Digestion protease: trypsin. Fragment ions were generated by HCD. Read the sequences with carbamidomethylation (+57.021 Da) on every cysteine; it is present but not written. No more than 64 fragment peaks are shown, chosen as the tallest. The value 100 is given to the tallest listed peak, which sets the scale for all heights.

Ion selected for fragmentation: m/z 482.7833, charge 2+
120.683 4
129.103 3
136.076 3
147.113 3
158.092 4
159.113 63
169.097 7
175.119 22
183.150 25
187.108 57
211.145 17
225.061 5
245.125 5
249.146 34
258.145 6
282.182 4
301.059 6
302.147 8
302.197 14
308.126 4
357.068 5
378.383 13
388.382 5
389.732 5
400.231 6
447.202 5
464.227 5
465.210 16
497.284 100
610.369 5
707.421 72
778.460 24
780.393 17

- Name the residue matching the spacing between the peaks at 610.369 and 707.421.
  The two peaks differ by 97.052; this matches proline (P), residue mass 97.053.

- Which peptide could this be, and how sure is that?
  SVAPLPPQR
Reliability: 0.99

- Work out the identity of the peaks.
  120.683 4 n/a
129.103 3 n/a
136.076 3 n/a
147.113 3 n/a
158.092 4 y1-NH3
159.113 63 a2
169.097 7 b2-H2O
175.119 22 y1
183.150 25 int(PL-CO)
187.108 57 b2
211.145 17 int(PL)
225.061 5 n/a
245.125 5 n/a
249.146 34 y4^2
258.145 6 b3
282.182 4 int(APL)
301.059 6 n/a
302.147 8 n/a
302.197 14 n/a
308.126 4 n/a
357.068 5 n/a
378.383 13 n/a
388.382 5 n/a
389.732 5 y7^2
400.231 6 y3
447.202 5 n/a
464.227 5 n/a
465.210 16 n/a
497.284 100 y4
610.369 5 y5
707.421 72 y6
778.460 24 y7
780.393 17 n/a

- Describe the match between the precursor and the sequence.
  The error is +1.9 ppm, given a calculated m/z of 482.7824.

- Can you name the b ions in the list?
  b2 and b3.

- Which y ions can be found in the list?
  y1, y3, y4, y5, y6 and y7.